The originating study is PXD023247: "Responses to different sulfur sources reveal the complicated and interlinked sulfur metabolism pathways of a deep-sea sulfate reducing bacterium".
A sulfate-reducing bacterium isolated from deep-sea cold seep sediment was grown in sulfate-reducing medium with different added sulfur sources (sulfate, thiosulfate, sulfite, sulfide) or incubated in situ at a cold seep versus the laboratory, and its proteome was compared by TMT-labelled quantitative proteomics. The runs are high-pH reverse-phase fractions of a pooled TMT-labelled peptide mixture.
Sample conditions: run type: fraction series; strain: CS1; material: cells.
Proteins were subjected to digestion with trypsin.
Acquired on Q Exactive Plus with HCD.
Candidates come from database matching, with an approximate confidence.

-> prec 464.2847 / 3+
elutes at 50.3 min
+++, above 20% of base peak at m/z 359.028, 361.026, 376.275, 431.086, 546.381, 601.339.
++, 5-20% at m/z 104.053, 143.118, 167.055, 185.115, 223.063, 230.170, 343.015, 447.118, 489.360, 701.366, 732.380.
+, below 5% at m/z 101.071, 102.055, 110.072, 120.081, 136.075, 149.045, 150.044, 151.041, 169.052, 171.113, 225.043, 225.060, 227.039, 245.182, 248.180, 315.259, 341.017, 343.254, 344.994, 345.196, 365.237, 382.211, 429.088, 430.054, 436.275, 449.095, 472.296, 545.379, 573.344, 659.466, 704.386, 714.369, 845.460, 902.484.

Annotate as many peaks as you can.
376.275 -> y1 +K(tmt), 489.360 -> y2 +L, 245.182 -> y2²⁺, 546.381 -> y3 +G, 659.466 -> y4 +L, 343.254 -> b1 +(tmt)-I, 472.296 -> b2 +E, 601.339 -> b3 +E, 732.380 -> b4 +M, 845.460 -> b5 +L, 902.484 -> b6 +G, 714.369 -> b4-H2O, 315.259 -> a1, 573.344 -> a3, 704.386 -> a4, 102.055 -> immonium E, 104.053 -> immonium M, 230.170 -> whole tag

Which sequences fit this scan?
(tmt)-IEEMLGLK(tmt) (0.99)

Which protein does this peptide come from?
Phenylacetate-coenzyme A ligase (E8L03_17220, A0ABX6NKJ6), residues 221 to 228 (other genes whose proteins hold it: 1).

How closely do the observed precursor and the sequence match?
The theoretical value, m/z 464.2842, yields a relative error of +1.1 ppm.

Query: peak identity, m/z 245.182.
The peak at m/z 245.182 comes from y2²⁺, that is, the last 2 residues (LK), charge 2+.